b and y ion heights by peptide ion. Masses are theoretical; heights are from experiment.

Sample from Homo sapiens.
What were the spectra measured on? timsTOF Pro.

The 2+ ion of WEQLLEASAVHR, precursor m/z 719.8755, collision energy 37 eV
316.129,92 b2;
411.246,59 y3;
444.188,51 b3;
482.283,81 y4;
557.272,38 b4;
569.315,100 y5;
640.353,76 y6;
670.356,47 b5;
769.395,41 y7;
799.398,45 b6;
870.436,93 b7;
882.479,62 y8;
957.468,51 b8;
995.563,82 y9;
1123.622,68 y10;
1127.573,7 b10

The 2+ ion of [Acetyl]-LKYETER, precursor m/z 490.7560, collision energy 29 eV
284.197,16 b2;
405.209,43 y3;
534.252,19 y4;
697.315,100 y5;
806.393,21 b6

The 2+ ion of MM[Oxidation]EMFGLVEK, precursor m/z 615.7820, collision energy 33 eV
279.083,19 b2;
375.224,19 y3;
408.126,63 b3;
539.166,21 b4;
545.329,100 y5;
692.398,23 y6;
823.438,16 y7;
952.481,23 y8;
1099.516,31 y9

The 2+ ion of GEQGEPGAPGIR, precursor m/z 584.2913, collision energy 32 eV
345.224,100 y3;
372.151,85 b4;
513.314,36 y5;
667.389,59 y7;
726.305,36 b8;
796.431,23 y8;
823.358,64 b9;
853.453,56 y9;
993.464,5 b11

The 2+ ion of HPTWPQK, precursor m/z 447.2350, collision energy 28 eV
235.119,20 b2;
275.171,40 y2;
336.167,22 b3;
372.224,100 y3;
522.246,34 b4;
558.303,34 y4;
619.299,16 b5;
659.351,21 y5;
756.404,28 y6

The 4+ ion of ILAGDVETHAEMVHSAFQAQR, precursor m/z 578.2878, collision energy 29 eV
298.213,51 b3;
502.273,44 y4;
649.342,66 y5;
687.833,39 y12^2+;
720.379,52 y6;
756.362,100 y13^2+;
807.411,100 y7;
871.407,52 y15^2+;
920.942,57 y16^2+;
944.470,75 y8;
1006.966,72 y18^2+;
1043.538,15 y9;
1267.599,50 b12

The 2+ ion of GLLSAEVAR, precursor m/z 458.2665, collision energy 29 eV
246.156,11 y2;
284.197,10 b3;
345.224,11 y3;
474.267,51 y4;
545.304,58 y5;
632.336,100 y6;
745.420,95 y7;
858.504,13 y8

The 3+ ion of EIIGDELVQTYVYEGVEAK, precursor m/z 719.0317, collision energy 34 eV
398.198,100 y7^2+;
503.282,61 y5;
528.266,59 b5;
529.264,71 y9^2+;
632.325,52 y6;
657.309,48 b6;
770.393,35 b7;
795.388,45 y7;
869.461,33 b8;
894.457,27 y8;
1098.568,39 b10;
1158.568,34 y10

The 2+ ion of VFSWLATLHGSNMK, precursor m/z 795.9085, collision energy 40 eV
247.144,27 b2;
278.153,17 y2;
334.176,47 b3;
392.196,22 y3;
479.228,27 y4;
520.255,18 b4;
536.250,94 y5;
633.340,21 b5;
673.309,35 y6;
704.377,24 b6;
786.393,52 y7;
887.440,25 y8;
918.508,21 b8;
958.477,100 y9;
1055.567,21 b9;
1071.562,32 y10;
1112.589,2 b10;
1199.621,18 b11;
1257.641,6 y11;
1344.673,5 y12

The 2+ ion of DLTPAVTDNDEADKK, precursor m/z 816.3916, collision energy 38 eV
229.118,83 b2;
275.208,100 y2;
597.324,79 b6;
813.399,93 b8;
1035.459,48 y9;
1134.527,28 y10;
1205.564,85 y11;
1302.617,54 y12;
1485.670,76 b14